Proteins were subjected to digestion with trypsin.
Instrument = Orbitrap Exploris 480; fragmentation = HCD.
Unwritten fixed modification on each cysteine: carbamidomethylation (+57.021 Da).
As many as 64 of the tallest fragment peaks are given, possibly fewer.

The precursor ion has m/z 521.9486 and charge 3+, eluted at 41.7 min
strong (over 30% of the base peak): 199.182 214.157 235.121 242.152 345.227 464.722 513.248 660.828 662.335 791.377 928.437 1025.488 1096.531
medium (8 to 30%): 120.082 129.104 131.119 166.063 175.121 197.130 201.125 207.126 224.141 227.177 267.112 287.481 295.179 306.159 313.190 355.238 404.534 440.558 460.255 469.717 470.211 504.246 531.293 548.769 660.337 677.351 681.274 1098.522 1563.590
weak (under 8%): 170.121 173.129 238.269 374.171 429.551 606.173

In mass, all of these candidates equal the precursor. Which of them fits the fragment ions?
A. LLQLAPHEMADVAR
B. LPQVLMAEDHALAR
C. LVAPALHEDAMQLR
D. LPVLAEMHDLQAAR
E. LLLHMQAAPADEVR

A

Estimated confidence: 99%
Identified fragments: 175.121 -> y1 | 199.182 -> a2 | 207.126 -> PH-CO internal | 214.157 -> LQ-CO internal | 227.177 -> b2 | 235.121 -> PH internal | 242.152 -> LQ internal | 267.112 -> HE internal | 306.159 -> APH internal | 313.190 -> QLA internal | 345.227 -> y3 | 355.238 -> b3 | 460.255 -> y4 | 464.722 -> y8(2+) | 504.246 -> y9-H2O(2+) | 513.248 -> y9(2+) | 531.293 -> y5 | 548.769 -> y10(2+) | 660.337 -> y12-H2O(2+) | 660.828 -> y12-NH3(2+) | 662.335 -> y6 | 681.274 -> PHEMAD internal | 791.377 -> y7 | 928.437 -> y8 | 1025.488 -> y9 | 1096.531 -> y10